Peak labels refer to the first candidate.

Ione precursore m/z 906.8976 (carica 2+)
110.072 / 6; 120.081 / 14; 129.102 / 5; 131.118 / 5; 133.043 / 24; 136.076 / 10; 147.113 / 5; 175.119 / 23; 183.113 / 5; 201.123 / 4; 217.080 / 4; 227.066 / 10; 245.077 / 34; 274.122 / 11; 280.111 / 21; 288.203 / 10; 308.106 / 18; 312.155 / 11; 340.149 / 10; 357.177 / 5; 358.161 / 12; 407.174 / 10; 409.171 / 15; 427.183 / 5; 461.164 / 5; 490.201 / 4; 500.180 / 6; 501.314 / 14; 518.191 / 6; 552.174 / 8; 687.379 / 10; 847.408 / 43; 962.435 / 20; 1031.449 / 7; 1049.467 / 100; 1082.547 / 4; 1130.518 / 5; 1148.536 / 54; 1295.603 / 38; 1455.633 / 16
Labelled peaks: y9 = 1049.467 | y10 = 1148.536 | y7 = 847.408 | y11 = 1295.603 | b2 = 245.077 | immonium C(cam) = 133.043 | y1 = 175.119 | C[Carbamidomethyl]F-CO internal = 280.111 | y8 = 962.435 | C[Carbamidomethyl]F internal = 308.106 | y12 = 1455.633 | immonium F = 120.081 | y4 = 501.314 | b3 = 358.161 | IC[Carbamidomethyl] internal = 274.122 | y2 = 288.203 | b2-H2O = 227.066 | b3-H2O = 340.149 | y6 = 687.379 | C[Carbamidomethyl]FV internal = 407.174 | y9-H2O = 1031.449 | b4-H2O = 500.180 | b4 = 518.191 | y10-H2O = 1130.518 | a2 = 217.080
Peptide: EDIC[Carbamidomethyl]FVSDC[Carbamidomethyl]GENVLR
Conf.: firm, 99%
Modified residues: carbamidomethylation on C4 and carbamidomethylation on C9 | Theoretical neutral mass: 1811.7818 Da | Explained intensity: 84% | Bond coverage: 11 of 14 | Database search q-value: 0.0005 | From protein: HEAT repeat-containing protein 6 (SFRICE_010904, A0A2H1VEE0) | Position in protein: 813-827 | Organism: Spodoptera frugiperda | Observed mass: 1811.781 Da

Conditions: The study's record names Spodoptera frugiperda and Trichoplusia ni. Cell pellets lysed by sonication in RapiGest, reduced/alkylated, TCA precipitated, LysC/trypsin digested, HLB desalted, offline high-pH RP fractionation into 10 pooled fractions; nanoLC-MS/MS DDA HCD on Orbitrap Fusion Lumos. Recorded for this sample: strain: Sf21; material: cells; extract: tryptic peptides, high pH reversed-phase prefractionated; method: MaxQuant Andromeda peak list, HCD FTMS. Digestion was done with trypsin. Charge deconvolution was applied to those fragments whose charge was readable.